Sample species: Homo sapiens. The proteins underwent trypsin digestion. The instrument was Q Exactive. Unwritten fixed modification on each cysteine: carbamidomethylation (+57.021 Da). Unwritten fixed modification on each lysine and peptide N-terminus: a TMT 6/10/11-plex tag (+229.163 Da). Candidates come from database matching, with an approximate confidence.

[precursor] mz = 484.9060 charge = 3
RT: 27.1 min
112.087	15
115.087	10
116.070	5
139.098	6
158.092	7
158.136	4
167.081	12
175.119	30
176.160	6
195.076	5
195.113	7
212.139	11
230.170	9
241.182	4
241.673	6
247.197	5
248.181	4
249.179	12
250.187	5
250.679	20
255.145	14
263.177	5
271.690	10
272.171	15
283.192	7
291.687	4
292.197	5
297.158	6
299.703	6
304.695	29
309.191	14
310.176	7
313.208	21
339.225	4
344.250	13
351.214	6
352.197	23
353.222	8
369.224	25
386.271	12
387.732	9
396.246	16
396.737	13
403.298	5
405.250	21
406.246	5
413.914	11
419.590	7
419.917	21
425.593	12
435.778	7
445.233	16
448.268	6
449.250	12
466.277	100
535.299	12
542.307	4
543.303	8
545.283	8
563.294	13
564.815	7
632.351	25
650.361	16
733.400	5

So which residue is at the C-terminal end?
R (arginine).

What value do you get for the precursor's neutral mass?
Neutral mass: 1451.696 Da; formula: (m/z − 1.00728) × 3.

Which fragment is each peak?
{"y1 +R": 175.119, "y2 +P": 272.171, "y3 +P": 369.224, "y4 +P": 466.277, "b1 +R": 386.271, "b2++ +R": 271.690, "y1-NH3": 158.092, "y2-NH3": 255.145, "y3-H2O": 351.214, "y3-NH3": 352.197, "y4-H2O": 448.268, "y4-NH3": 449.250, "y5-H3PO4": 535.299, "y6-H3PO4": 632.351, "b2-NH3++": 263.177, "b3-H3PO4++": 313.208, "b5-H3PO4++": 445.233, "int PP": 195.113, "imm(R-NH3)": 112.087, "tag ion": 230.170}

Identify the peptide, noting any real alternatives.
RRT[Phospho]PS[Phospho]PPPR
P(correct): 0.99

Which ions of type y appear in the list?
y1, y2, y3 and y4.

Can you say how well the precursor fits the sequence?
Computed m/z 484.9074, giving -2.8 ppm error.

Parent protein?
Serine/arginine repetitive matrix protein 1 (SRRM1, Q8IYB3), residues 579 to 587.